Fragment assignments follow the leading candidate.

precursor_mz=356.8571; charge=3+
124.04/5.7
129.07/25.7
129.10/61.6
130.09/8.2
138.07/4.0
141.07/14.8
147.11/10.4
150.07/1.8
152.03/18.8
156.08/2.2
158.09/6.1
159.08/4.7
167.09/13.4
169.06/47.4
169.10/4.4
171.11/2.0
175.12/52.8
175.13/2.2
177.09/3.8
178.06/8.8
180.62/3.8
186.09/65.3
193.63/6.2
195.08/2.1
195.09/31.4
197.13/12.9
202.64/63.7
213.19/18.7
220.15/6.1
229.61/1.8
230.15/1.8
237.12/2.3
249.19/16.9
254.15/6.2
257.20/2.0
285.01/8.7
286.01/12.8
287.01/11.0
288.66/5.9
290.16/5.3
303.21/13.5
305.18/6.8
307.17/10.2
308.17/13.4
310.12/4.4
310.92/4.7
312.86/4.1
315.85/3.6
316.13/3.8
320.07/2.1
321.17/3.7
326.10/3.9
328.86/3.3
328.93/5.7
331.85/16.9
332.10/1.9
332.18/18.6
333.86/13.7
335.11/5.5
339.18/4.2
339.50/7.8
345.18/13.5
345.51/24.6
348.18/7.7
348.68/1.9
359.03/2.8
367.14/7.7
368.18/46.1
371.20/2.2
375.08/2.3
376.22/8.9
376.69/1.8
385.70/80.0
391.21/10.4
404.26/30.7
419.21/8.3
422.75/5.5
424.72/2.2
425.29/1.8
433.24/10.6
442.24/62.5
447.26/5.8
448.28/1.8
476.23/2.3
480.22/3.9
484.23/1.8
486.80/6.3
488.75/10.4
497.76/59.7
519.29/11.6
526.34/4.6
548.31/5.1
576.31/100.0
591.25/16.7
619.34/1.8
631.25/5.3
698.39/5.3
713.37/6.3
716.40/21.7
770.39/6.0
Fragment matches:
| m/z | ion |
|---|---|
| 158.09 | a2+ |
| 167.09 | GH-CO internal |
| 169.06 | b2-NH3+ |
| 171.11 | LG internal |
| 175.12 | y1+ |
| 186.09 | b2+ |
| 193.63 | y3-H2O++ |
| 195.09 | GH internal |
| 202.64 | y3++ |
| 230.15 | TK internal |
| 288.66 | y5++ |
| 303.21 | y2+ |
| 308.17 | LGH internal |
| 310.12 | HGD internal |
| 345.18 | DTK internal |
| 348.18 | y6-H2O++ |
| 348.68 | y6-NH3++ |
| 367.14 | GHGD internal |
| 376.69 | y7-H2O++ |
| 385.70 | y7++ |
| 404.26 | y3+ |
| 433.24 | y8-H2O++ |
| 442.24 | y8++ |
| 476.23 | b5-NH3+ |
| 497.76 | y9-NH3++ |
| 519.29 | y4+ |
| 576.31 | y5+ |
| 713.37 | y6+ |
| 770.39 | y7+ |
Sequence: GQLGHGDTKR (99%)
Modifications: none
Formula: C43H73N17O15
Error: +2.1 ppm
Matched intensity: 54%
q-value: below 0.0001
Precursor neutral mass: 1067.549 Da

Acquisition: Organism of origin: Homo sapiens. The sample: strain: A375 melanoma cell line; material: cells; extract: streptavidin enrichment of biotinylated proteins. enzyme=trypsin. Mass spectrometer Q Exactive, fragmentation HCD.